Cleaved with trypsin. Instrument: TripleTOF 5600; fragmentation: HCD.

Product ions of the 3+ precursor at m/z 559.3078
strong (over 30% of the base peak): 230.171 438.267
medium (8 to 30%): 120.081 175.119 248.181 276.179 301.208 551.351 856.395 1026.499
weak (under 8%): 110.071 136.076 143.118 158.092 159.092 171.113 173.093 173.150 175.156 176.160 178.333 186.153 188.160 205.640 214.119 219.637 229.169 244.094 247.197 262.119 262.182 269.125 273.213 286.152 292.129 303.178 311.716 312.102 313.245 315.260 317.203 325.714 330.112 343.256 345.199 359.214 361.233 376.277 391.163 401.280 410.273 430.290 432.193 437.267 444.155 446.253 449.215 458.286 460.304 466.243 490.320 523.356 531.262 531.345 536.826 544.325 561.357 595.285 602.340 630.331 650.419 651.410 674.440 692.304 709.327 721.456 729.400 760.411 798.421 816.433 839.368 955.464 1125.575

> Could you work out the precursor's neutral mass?
1674.902 Da, calculated as (m/z − 1.00728) × 3.

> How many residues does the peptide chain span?
The peptide has 12 residues.

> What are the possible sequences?
(+229.16)-AHLVAVFNEYQR (0.99)

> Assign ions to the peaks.
m/z 110.071: immonium H
m/z 120.081: immonium F
m/z 136.076: immonium Y
m/z 143.118: int(VA-CO)
m/z 158.092: y1-NH3
m/z 171.113: int(VA)
m/z 175.119: y1
m/z 219.637: b2^2
m/z 230.171: whole tag
m/z 244.094: int(NE)
m/z 262.119: int(FN)
m/z 273.213: a1
m/z 276.179: b3^2
m/z 286.152: y2-NH3
m/z 292.129: int(YQ)
m/z 301.208: b1
m/z 303.178: y2
m/z 325.714: b4^2
m/z 361.233: b5^2
m/z 391.163: int(FNE)
m/z 410.273: a2
m/z 438.267: b2
m/z 449.215: y3-NH3
m/z 466.243: y3
m/z 523.356: a3
m/z 551.351: b3
m/z 595.285: y4
m/z 650.419: b4
m/z 692.304: y5-NH3
m/z 709.327: y5
m/z 721.456: b5
m/z 839.368: y6-NH3
m/z 856.395: y6
m/z 955.464: y7
m/z 1026.499: y8
m/z 1125.575: y9

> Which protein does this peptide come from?
Annexin A11 (ANXA11, P50995), residues 389 to 400.

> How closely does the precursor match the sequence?
That is an error of -1.7 ppm, since the calculated m/z is 559.3088.